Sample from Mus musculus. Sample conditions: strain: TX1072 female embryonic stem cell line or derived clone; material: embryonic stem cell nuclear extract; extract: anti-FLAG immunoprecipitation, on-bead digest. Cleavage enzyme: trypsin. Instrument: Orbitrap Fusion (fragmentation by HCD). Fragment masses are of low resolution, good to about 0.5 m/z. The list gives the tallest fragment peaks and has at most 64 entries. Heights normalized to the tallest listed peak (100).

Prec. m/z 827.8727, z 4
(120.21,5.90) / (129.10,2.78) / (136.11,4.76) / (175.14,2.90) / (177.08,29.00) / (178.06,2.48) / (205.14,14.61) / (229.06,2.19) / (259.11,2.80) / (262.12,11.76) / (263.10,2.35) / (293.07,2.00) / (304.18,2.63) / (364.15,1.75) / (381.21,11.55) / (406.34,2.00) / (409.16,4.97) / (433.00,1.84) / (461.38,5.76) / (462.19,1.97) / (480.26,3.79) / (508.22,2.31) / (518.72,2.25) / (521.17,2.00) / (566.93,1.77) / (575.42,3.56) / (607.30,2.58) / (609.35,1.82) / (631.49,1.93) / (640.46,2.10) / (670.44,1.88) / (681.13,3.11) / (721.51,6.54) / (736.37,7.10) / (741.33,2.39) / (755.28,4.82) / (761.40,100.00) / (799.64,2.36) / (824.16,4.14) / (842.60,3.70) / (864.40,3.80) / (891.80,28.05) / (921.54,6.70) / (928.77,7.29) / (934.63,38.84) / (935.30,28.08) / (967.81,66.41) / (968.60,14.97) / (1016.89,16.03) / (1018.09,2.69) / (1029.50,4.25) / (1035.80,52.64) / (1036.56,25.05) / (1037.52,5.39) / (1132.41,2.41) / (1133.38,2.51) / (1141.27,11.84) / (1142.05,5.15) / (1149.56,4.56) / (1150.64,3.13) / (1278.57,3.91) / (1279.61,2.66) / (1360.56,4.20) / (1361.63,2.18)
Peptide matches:
#1 GFGFVEFEDPRDADDAVYELDGKELCSER	very high, 99%
Modified residues: none
Theoretical neutral mass: 3307.4616 Da
Backbone bonds with an ion: 14 of 28
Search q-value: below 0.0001
Taxon: Mus musculus
Measured neutral mass: 3307.462 Da
Order taken from the database: G1-F2, F7-D9, P10-V17, Y18-E19, G22-K23, L25-S27
Marked peaks: 120.21: Imm-F | 136.11: Imm-Y | 175.14: y1 | 177.08: a2 | 205.14: b2 | 262.12: b3 | 304.18: y2 | 381.21: a4 | 409.16: b4 | 461.38: y8²⁺ | 480.26: a5 | 508.22: b5 | 575.42: y10²⁺ | 607.30: y5 | 721.51: y12²⁺ | 736.37: y6 | 761.40: y20³⁺ | 891.80: y23³⁺ | 934.63: b17²⁺ | 967.81: y25³⁺ | 1016.89: y26³⁺ | 1035.80: y27³⁺ | 1036.56: y9 | 1037.52: y9 M+1 | 1141.27: y20²⁺ | 1149.56: y10 | 1150.64: y10 M+1